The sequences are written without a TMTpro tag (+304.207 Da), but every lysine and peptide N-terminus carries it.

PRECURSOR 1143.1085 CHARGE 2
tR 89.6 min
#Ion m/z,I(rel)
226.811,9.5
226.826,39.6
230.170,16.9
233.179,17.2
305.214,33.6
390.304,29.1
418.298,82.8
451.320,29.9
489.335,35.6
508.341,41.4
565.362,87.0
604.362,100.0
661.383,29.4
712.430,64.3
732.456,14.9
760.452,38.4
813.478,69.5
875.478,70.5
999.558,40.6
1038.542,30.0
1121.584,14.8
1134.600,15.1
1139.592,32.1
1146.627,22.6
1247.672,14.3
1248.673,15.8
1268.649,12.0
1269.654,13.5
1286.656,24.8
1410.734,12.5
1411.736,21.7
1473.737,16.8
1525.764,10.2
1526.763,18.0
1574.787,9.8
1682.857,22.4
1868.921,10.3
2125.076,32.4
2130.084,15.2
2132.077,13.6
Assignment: LADGVDYTFWTFGGK
Confidence in the match: very strong
Other contenders: none close
Formula: C96[13C]14H159N19[15N]4O29
Theoretical neutral mass: 2284.2025 Da
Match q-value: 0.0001
Protein match: Copper-containing nitrite reductase (Bd2608, Q6MK08)
Location: 67-81
Species: Bdellovibrio bacteriovorus
Observed mass: 2284.202 Da
Stretches of unproven order: none
Assigned peaks: 305.214 = whole tag, 390.304 = a(1), 418.298 = b(1), 451.320 = y(1), 489.335 = b(2), 508.341 = y(2), 565.362 = y(3), 604.362 = b(3), 661.383 = b(4), 712.430 = y(4), 732.456 = a(5), 760.452 = b(5), 813.478 = y(5), 875.478 = b(6), 999.558 = y(6), 1038.542 = b(7), 1121.584 = b(8)-H2O, 1134.600 = parent-NH3^2, 1139.592 = b(8), 1146.627 = y(7), 1247.672 = y(8), 1248.673 = y(8) M+1, 1268.649 = b(9)-H2O, 1269.654 = b(9)-H2O M+1, 1286.656 = b(9), 1410.734 = y(9), 1525.764 = y(10), 1526.763 = y(10) M+1

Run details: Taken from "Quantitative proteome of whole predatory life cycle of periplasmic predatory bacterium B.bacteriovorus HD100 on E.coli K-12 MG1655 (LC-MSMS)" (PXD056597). Source species: Bdellovibrio bacteriovorus HD100. The sample: strain: HD100 and K-12 MG1655; material: cell pellet; genotype: wild type; medium: Ca/HEPES buffer. The enzyme used for digestion was trypsin. Run on Orbitrap Fusion Lumos.